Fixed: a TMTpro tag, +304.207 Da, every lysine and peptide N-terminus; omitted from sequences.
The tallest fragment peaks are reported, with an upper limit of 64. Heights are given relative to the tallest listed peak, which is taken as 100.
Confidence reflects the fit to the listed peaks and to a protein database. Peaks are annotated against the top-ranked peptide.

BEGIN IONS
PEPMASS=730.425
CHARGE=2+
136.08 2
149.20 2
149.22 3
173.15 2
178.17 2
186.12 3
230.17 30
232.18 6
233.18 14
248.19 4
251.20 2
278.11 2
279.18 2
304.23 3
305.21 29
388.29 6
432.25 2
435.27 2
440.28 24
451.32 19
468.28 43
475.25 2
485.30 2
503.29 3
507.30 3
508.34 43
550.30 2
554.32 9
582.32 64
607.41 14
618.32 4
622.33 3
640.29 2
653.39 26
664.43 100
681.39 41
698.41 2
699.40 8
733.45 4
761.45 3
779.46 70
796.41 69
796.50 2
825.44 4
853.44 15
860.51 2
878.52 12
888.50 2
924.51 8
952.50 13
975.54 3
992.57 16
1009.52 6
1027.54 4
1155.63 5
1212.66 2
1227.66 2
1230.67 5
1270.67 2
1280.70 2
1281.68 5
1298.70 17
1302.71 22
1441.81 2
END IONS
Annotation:
* 451.32 = y1+ +K
* 508.34 = y2+ +G
* 607.41 = y3+ +V
* 664.43 = y4+ +G
* 779.46 = y5+ +N[Deamidated]
* 878.52 = y6+ +V
* 992.57 = y7+ +N
* 468.28 = b1+ +Y
* 582.32 = b2+ +N
* 681.39 = b3+ +V
* 796.41 = b4+ +N[Deamidated]
* 853.44 = b5+ +G
* 952.50 = b6+ +V
* 1009.52 = b7+ +G
* 975.54 = y7-NH3+
* 440.28 = a1+
* 554.32 = a2+
* 653.39 = a3+
* 825.44 = a5+
* 924.51 = a6+
* 136.08 = immonium Y
* 305.21 = whole tag
Leading candidate: YNVN[Deamidated]GVGK
Conf.: 0.99
Modified residues: deamidation on N4 | Molecular formula: C53[13C]14H108N12[15N]4O19 | Explained intensity: 76% | Backbone bonds with an ion: 7 of 7 | Protein: Glia-derived nexin (Serpine2, Q07235) | Location: 83-90 | Species: Mus musculus | Measured neutral mass: 1458.835 Da | Residues whose order the peaks leave open: none

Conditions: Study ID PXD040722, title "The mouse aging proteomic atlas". Sample organism: Mus musculus. Recorded for this sample: strain: C57BL/6J; genotype: wild type; mixed in run: ages 6, 15, 24 and 30 months. Digest: trypsin. Source instrument: Orbitrap Fusion Lumos.